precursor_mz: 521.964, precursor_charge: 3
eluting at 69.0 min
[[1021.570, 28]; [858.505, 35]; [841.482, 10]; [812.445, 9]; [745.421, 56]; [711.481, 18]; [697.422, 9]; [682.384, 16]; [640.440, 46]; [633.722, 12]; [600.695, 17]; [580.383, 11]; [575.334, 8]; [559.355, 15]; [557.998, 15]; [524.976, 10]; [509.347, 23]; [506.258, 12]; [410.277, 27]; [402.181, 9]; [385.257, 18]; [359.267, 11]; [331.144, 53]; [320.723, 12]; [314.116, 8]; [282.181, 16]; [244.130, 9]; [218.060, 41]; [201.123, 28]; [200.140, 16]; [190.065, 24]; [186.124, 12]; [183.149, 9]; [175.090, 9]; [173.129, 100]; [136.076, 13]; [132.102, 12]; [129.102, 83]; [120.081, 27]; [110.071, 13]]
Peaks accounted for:
ion	m/z
y1	132.102
y5	559.355
y7	745.421
y8	858.505
y9	1021.570
y10++	575.334
y12++	682.384
b2	201.123
y8-NH3	841.482
b3-H2O	282.181
a2	173.129
internal VDKY	506.258
immonium Y	136.076
Proposed sequence: SIVDKYIGESARLI - very high
Molecular formula: C70H118N18O22 | Theoretical neutral mass: 1562.8668 Da | Bond coverage: 7 of 13 | Observed mass: 1562.870 Da
Looks chimeric with: NCLAPLAKVI/2 at m/z 521.31, with b2 218.060, b3 331.144, y3 359.267, b4 402.181, y6 640.440, y7 711.481

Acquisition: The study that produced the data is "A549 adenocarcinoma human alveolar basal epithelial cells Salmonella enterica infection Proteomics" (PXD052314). Organisms in this study: Escherichia coli and Homo sapiens. The sample: strain: A549; material: cells. No protease digestion was performed before the peptides were measured. Recorded with HCD fragmentation (instrument: Orbitrap Exploris 480).